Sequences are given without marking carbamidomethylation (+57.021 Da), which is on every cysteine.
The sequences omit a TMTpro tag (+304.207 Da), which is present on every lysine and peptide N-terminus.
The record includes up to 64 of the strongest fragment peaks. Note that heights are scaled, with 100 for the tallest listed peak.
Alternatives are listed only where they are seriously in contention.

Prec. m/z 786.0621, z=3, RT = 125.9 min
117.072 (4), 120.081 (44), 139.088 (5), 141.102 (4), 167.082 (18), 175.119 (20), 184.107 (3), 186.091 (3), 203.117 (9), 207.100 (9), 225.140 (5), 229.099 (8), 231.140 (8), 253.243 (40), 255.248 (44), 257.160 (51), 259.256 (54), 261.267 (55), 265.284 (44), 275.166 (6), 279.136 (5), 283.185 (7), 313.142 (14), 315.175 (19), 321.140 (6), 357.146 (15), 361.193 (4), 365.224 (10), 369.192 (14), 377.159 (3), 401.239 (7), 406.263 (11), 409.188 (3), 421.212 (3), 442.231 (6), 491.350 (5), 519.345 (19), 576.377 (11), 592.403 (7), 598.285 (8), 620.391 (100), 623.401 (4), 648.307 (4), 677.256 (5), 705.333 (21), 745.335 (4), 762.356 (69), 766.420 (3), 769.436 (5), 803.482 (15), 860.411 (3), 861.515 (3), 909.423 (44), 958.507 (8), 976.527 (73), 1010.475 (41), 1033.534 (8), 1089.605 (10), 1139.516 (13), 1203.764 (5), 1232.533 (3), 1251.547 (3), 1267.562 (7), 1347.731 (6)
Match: TLTPSGDLQETFGGMDQVR
Assignment confidence: 99%
Next best: none
Modified residues: only the fixed ones
Elemental formula: C94[13C]7H163N25[15N]2O35S
Monoisotopic mass: 2355.1701 Da
Precursor mass error: -2.4 ppm
Matched intensity: 52%
Marked peaks:
120.081  imm. F
175.119  y1
257.160  y2-NH3
406.263  b1
491.350  a2
519.345  b2
592.403  a3
598.285  internal-PSGDLQ
620.391  b3
648.307  y5
705.333  y6
745.335  y7-NH3
762.356  y7
909.423  y8
958.507  b7-H2O
976.527  b7
1010.475  y9
1089.605  b8
1139.516  y10
1267.562  y11

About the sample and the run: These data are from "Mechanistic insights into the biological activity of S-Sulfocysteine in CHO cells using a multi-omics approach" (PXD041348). The sample derives from Cricetulus griseus. Conditions of this sample: run type: fraction series; strain: CHO-K1 GS; material: cells; extract: tryptic peptides, high pH reversed-phase fraction; fraction: fraction 2. Protease: trypsin. Instrument: timsTOF Pro.